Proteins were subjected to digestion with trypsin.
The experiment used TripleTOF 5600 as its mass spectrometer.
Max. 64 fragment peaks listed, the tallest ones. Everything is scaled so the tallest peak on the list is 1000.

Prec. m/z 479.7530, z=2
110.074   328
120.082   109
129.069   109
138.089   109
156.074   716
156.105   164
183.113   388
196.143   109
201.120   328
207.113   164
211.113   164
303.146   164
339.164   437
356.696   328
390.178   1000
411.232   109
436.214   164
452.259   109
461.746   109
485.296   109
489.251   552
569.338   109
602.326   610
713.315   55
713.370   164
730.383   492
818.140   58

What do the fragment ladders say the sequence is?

The precursor appears at m/z 479.7530 with charge 2+; its neutral mass is 957.491 Da.

y-ion ladder, read starting at the C-terminus, from H2O plus a proton (19.018):
y1 156.074: +137.056 = H
y2 303.146: +147.072 = F
y3 390.178: +87.032 = S
y4 489.251: +99.073 = V
y5 602.326: +113.075 = L/I
y6 730.383: +128.057 = Q
Going from the last y ion to the whole peptide (MH+): 228.12 = a gap that could be D + L/I, or E + V

Partial sequence: <gap 228.12>QLVSFH. Mass does not tell L from I, so L stands for either.

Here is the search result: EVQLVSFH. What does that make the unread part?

EV weighs 228.111, for the gap of 228.12.
The whole peptide comes to 957.492 Da, against 957.491 measured.

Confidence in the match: high, 99%
Fragment ions: y1+ (156.074) | y2+ (303.146) | y3+ (390.178) | y4+ (489.251) | y5+ (602.326) | y6+ (730.383) | b5+ (569.338) | y6-NH3+ (713.370) | y6-H2O++ (356.696) | b3-H2O+ (339.164) | b4-H2O+ (452.259) | a2+ (201.120) | Imm-H (110.074) | Imm-F (120.082)